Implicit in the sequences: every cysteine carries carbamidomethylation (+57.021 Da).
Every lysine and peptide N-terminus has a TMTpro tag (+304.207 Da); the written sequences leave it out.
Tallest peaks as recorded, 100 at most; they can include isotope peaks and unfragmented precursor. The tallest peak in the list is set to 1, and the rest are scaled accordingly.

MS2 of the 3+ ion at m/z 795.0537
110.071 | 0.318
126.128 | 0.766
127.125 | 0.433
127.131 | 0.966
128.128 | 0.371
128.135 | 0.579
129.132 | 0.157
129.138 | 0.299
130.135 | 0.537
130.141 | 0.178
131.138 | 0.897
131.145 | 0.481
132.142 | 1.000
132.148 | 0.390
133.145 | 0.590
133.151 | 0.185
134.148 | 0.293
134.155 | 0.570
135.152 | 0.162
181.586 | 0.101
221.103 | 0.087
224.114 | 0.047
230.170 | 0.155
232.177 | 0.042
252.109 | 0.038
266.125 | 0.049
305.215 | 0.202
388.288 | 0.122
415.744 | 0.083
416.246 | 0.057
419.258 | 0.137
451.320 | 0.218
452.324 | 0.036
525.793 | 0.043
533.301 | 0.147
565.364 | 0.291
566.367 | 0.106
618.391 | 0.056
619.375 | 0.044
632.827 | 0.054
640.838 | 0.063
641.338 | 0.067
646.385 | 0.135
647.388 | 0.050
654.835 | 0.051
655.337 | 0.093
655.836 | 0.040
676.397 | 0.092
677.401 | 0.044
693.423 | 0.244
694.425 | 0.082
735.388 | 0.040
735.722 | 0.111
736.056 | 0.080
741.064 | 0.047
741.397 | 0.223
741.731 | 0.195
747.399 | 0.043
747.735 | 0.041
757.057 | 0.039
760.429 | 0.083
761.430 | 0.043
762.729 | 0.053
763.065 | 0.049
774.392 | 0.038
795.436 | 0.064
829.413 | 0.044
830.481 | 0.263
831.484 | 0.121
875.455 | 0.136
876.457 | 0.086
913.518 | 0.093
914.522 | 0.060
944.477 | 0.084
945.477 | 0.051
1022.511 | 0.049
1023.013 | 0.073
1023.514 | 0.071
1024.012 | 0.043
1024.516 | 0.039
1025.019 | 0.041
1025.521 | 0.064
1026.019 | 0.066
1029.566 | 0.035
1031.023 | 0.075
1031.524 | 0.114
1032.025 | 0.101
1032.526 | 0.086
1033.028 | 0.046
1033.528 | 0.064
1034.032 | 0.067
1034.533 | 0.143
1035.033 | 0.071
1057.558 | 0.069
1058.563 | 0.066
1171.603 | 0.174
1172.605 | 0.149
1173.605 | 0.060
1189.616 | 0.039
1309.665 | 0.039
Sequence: NNLNDS[Phospho]LNHM[Oxidation]HQNK
Certainty: 0.99
Modified residues: phosphorylation on S6 and oxidation on M10 | Chemical formula: C83[13C]14H158N27[15N]4O34PS | Calculated mass: 2382.1397 Da | Bond coverage: 9 of 13 | From protein: Nuclear migration protein nudC (PF3D7_1336800, Q8IDW4) | Species: Plasmodium falciparum | Observed mass: 2382.139 Da
Fragment ions:
* 451.320 = y_1
* 565.364 = y_2
* 693.423 = y_3
* 830.481 = y_4
* 415.744 = y_4^2
* 419.258 = b_1
* 533.301 = b_2
* 646.385 = b_3
* 760.429 = b_4
* 875.455 = b_5
* 676.397 = y_3-NH3
* 913.518 = y_5-CH4SO
* 944.477 = b_6-H3PO4
* 1057.558 = b_7-H3PO4
* 1171.603 = b_8-H3PO4
* 654.835 = b_9-H3PO4^2
* 618.391 = a_3
* 224.114 = internal-NH-CO
* 252.109 = internal-NH
* 266.125 = internal-HQ
* 110.071 = immonium H
* 305.215 = intact tag
* 126.128 = reporter ion
* 127.125 = reporter ion
* 127.131 = reporter ion
* 128.128 = reporter ion
* 128.135 = reporter ion
* 129.132 = reporter ion
* 129.138 = reporter ion
* 130.135 = reporter ion
* 130.141 = reporter ion
* 131.138 = reporter ion
* 131.145 = reporter ion
* 132.142 = reporter ion
* 132.148 = reporter ion
* 133.145 = reporter ion
* 133.151 = reporter ion
* 134.148 = reporter ion
* 134.155 = reporter ion
* 135.152 = reporter ion
* 416.246 = y_4^2 iso1
* 452.324 = y_1 iso1
* 566.367 = y_2 iso1
* 647.388 = b_3 iso1
* 677.401 = y_3-NH3 iso1
* 694.425 = y_3 iso1
* 761.430 = b_4 iso1
* 831.484 = y_4 iso1
* 876.457 = b_5 iso1
* 914.522 = y_5-CH4SO iso1
* 945.477 = b_6-H3PO4 iso1
* 1058.563 = b_7-H3PO4 iso1
* 1172.605 = b_8-H3PO4 iso1
* 1173.605 = b_8-H3PO4 iso2

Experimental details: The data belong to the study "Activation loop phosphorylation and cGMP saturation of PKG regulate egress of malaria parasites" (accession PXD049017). The sample originates from Plasmodium falciparum 3D7. Sample conditions: strain: 3D7; material: schizonts; treatment: compound 2 for 2 h then washout for 15 min; extract: phosphopeptides (SMOAC TiO2 and Fe-NTA), high pH reversed-phase fraction; tmt mix: PKG-GFP control, pkg T695A and pkg T695E lines (rapamycin treated), 3 biological x 2 technical replicates; fraction: 4. Digestion was done with trypsin. Spectra from Orbitrap Eclipse, fragmentation method HCD.